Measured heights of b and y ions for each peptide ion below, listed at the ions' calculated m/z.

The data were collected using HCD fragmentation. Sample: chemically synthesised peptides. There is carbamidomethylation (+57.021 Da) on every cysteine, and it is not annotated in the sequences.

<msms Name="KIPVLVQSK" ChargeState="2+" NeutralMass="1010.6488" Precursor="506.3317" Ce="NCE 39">
<mz_array>147.113 234.145 242.186 362.203 385.742 461.272 551.392 574.356 673.424 770.477 883.561</mz_array>
<intensity_array>16 36 23 61 33 66 1 97 40 100 4</intensity_array>
<ion>"y(1)" "y(2)" "b(2)" "y(3)" "y(7)++" "y(4)" "b(5)" "y(5)" "y(6)" "y(7)" "y(8)"</ion>
</msms>

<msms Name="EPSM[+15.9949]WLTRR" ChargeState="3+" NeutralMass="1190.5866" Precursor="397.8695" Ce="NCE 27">
<mz_array>166.114 175.119 216.638 227.103 273.180 331.220 366.219 432.268 439.737 483.253 531.779 545.352 731.431</mz_array>
<intensity_array>1 8 11 1 25 1 76 3 24 100 5 2 1</intensity_array>
<ion>"y(2)++" "y(1)" "y(3)++" "b(2)" "y(4)++" "y(2)" "y(5)++" "y(3)" "y(6)++" "y(7)++" "y(8)++" "y(4)" "y(5)"</ion>
</msms>

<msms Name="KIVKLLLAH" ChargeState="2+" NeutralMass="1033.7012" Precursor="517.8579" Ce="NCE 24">
<mz_array>156.077 227.114 242.186 340.198 341.255 397.268 453.282 453.810 469.350 566.366 582.434 694.461 793.529 808.602 879.639 906.614</mz_array>
<intensity_array>100 23 13 12 10 6 12 21 7 14 9 20 61 15 61 23</intensity_array>
<ion>"y(1)" "y(2)" "b(2)" "y(3)" "b(3)" "y(7)++" "y(4)" "y(8)++" "b(4)" "y(5)" "b(5)" "y(6)" "y(7)" "b(7)" "b(8)" "y(8)"</ion>
</msms>